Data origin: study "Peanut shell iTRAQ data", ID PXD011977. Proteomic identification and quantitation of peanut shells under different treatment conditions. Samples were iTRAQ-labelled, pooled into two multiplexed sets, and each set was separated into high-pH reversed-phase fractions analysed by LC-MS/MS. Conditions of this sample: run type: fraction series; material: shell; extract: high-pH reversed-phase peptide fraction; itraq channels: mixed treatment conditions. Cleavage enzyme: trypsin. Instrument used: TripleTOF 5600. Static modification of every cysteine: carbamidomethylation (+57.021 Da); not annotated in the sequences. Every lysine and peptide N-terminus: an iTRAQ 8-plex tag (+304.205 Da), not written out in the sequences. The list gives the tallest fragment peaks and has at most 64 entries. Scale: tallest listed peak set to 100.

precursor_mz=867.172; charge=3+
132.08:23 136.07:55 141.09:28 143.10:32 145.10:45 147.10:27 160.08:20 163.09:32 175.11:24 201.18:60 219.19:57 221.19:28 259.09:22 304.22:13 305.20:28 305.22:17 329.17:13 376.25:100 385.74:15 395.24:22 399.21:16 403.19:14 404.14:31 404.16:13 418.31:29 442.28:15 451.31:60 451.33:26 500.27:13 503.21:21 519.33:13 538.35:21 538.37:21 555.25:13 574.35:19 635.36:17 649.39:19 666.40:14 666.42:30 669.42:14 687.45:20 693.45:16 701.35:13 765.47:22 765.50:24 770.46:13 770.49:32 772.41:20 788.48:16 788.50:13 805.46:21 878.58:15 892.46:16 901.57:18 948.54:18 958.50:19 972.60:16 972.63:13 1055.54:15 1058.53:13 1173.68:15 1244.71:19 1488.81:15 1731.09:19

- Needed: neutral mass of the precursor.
  2598.494 Da, the result of (m/z minus 1.00728) times 3.

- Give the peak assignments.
  376.25: b1
451.31: y1
666.42: y3
765.47: y4
538.35: y2
649.39: y3-NH3
1244.71: b10
574.35: b3
901.57: b6
788.48: b5
972.60: b7
1173.68: b9
669.42: b4-H2O

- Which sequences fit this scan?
  APTLTIASNAGFDGTLVQSK
Chance of being right: 0.99
Other contenders: -

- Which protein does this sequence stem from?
  Chaperonin CPN60-like 2 (Ahy_B09g095227, A0A444XD96), residues 479 to 498 (not unique: other genes encoding it, 1).

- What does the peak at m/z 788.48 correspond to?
  mz=788.48; ion=b5; description=the first 5 residues (APTLT), charge 1+

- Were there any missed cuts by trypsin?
  Zero.

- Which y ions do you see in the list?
  y1, y2, y3 and y4.